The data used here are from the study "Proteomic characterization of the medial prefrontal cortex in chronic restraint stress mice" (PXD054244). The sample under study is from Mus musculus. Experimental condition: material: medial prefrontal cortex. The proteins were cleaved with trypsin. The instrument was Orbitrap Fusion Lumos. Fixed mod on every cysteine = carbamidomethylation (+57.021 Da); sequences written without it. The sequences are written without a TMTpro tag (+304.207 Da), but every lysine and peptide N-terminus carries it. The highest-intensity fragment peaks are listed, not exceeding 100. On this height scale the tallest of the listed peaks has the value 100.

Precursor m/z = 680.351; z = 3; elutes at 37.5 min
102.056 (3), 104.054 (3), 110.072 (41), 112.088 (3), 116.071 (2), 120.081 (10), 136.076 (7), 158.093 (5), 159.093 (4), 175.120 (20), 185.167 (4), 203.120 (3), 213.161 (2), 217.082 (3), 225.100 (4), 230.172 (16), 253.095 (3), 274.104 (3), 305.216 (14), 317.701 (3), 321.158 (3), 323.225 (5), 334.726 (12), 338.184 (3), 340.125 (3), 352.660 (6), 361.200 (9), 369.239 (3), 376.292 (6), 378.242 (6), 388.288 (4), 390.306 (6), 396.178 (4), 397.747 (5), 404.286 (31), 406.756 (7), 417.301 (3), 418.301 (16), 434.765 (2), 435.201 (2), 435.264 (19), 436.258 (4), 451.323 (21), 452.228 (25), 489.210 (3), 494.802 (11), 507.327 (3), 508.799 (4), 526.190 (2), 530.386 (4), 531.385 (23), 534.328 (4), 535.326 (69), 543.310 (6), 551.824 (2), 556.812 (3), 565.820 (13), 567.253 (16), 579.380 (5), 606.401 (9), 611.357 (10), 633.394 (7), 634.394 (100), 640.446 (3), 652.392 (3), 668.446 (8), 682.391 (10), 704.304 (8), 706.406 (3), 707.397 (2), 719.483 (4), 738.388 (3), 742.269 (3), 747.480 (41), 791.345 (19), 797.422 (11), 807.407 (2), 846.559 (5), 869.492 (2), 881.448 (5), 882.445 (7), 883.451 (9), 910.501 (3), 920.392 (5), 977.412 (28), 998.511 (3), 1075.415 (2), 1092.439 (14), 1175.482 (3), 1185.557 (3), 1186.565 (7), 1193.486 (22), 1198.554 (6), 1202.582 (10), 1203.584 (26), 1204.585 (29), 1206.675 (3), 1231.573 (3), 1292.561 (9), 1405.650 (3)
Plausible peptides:
- VMVIVTDGESHDNYR: high, 99%
Modifications: only the fixed ones
Chemical formula: C81[13C]7H140N22[15N]2O29S
Monoisotopic mass: 2038.0114 Da
Matched intensity: 56%
Cleavages seen: 14 of 14
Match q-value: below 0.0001
Protein match: Integrin alpha-1 (Itga1, Q3V3R4)
Protein's organism: Mus musculus
Measured neutral mass: 2038.031 Da
Annotated peaks: y1 175.120, y2 338.184, y3 452.228, y4 567.253, y5^2+ 352.660, y6 791.345, y6^2+ 396.178, y7 920.392, y8 977.412, y8^2+ 489.210, y9 1092.439, y10 1193.486, y11 1292.561, y12 1405.650, b1 404.286, b2 535.326, b3 634.394, b4 747.480, y1-NH3 158.093, y2-NH3 321.158, y3-NH3 435.201, y9-NH3 1075.415, y10-H2O 1175.482, a1 376.292, a2 507.327, a3 606.401, a4 719.483, internal-VI-CO 185.167, internal-VI 213.161, internal-TD 217.082, internal-SH 225.100, internal-HD 253.095, internal-TDG 274.104, internal-SHD 340.125, Imm-E 102.056, Imm-M 104.054, Imm-H 110.072, Imm-R-NH3 112.088, Imm-Y 136.076, intact tag 305.216
Probable second peptide in the scan: IIHSGGFNLDACK (3+), giving y1 451.323, b2 531.385, y2 611.357, b3 668.446, y3 682.391, y4 797.422, y5 910.501